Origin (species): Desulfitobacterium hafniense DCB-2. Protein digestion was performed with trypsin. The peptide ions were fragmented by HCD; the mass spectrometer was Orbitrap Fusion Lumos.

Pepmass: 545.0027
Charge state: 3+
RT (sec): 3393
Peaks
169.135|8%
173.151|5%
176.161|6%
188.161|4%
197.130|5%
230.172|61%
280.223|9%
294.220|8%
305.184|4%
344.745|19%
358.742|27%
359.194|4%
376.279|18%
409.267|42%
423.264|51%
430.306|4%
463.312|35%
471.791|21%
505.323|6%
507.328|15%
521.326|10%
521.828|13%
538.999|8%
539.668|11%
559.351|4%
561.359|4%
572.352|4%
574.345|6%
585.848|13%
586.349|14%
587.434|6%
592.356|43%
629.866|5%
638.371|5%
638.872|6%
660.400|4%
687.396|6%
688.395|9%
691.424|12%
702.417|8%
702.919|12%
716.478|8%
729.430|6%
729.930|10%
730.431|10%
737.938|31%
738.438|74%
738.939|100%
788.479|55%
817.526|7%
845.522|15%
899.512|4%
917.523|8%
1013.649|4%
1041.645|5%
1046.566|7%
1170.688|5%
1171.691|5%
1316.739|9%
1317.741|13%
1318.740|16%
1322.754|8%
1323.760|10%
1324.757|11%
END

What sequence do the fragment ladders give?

Neutral precursor mass: 1631.986 Da, from m/z 545.0027 at charge 3+.

y ions read from the C-terminal end; the starting point is water plus a proton (19.018):
y1 376.279: +357.261 = K(+229.16)
y2 463.312: +87.033 = S
y3 592.356: +129.044 = E
y4 691.424: +99.068 = V
y5 788.479: +97.055 = P
y6 917.523: +129.044 = E
y7 1046.566: +129.043 = E
From the last y ion to the whole peptide (MH+): 586.43 = K(+229.16) with the terminal +229.16

b-ion series, N-terminus onward, starting at 1.007 (a proton):
b1 587.434: +586.427 = K(+229.16) with the terminal +229.16
b2 716.478: +129.044 = E
b3 845.522: +129.044 = E
b5 1041.645: +196.123 = a mass that would fit P + V
b6 1170.688: +129.043 = E
Step from the final b ion to the whole peptide (MH+ - H2O): 444.29 = a mass that would fit K(+229.16) + S

Peptide: (tmt)-K(tmt)EEPVESK(tmt) | calculated mass: 1631.970 Da.

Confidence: 99%
Labelled peaks:
y1	376.279
y2	463.312
y3	592.356
y4	691.424
y5	788.479
y6	917.523
y7	1046.566
b1	587.434
b1++	294.220
b2	716.478
b2++	358.742
b3	845.522
b3++	423.264
b4++	471.791
b5	1041.645
b5++	521.326
b6	1170.688
b6++	585.848
y3-H2O	574.345
y6-H2O	899.512
a3	817.526
a5	1013.649
p-H2O+++	538.999
whole tag	230.172
b5++ 13C	521.828
b6++ 13C	586.349
b6 13C	1171.691